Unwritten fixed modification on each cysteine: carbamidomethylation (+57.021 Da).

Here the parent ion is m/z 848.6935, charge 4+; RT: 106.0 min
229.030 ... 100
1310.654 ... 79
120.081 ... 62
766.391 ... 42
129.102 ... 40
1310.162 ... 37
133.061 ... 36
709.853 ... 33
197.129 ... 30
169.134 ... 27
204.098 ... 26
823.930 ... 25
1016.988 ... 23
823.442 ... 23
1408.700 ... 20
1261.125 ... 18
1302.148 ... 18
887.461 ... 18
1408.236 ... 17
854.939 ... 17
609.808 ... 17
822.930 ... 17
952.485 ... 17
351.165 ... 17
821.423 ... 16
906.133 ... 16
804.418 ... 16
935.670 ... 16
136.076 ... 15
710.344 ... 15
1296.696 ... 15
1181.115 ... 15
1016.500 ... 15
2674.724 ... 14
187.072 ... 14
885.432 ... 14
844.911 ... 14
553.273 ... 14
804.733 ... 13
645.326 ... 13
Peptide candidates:
1. KRFEETGQELAELLEEEKLSCVPVLIFAN: very strong, 99%
Formula: C151H243N37O49S
Calculated mass: 3390.7381 Da
Precursor mass error: +2.0 ppm
Matched intensity: 48%
Source protein: ADP-ribosylation factor-like protein 3 (ARL3, P36405)
Organism: Homo sapiens
Observed mass: 3390.745 Da
Order taken from the database: K1-E9, K18-V22
Ions assigned:
* 120.08 = immonium F
* 133.06 = y1
* 187.07 = y2-NH3
* 204.10 = y2
* 351.17 = y3
* 553.27 = b9++
* 609.81 = b10++
* 645.33 = b11++
* 709.85 = b12++
* 766.39 = b13++
* 822.93 = b14++
* 887.46 = b15++
* 906.13 = b23+++
* 1016.50 = b17++
* 1310.16 = b22++
* 1310.65 = b22++ isotope
* 1408.24 = b24++

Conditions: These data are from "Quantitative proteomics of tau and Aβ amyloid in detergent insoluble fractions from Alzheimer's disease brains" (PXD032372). In terms of species, the sample is from Homo sapiens. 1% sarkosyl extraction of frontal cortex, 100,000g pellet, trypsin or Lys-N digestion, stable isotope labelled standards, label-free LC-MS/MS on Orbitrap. Conditions of this sample: material: frontal cortex; clinical group: Alzheimer's disease. Cleavage enzyme: Lys-N. MS/MS on Orbitrap Eclipse, fragmentation by HCD.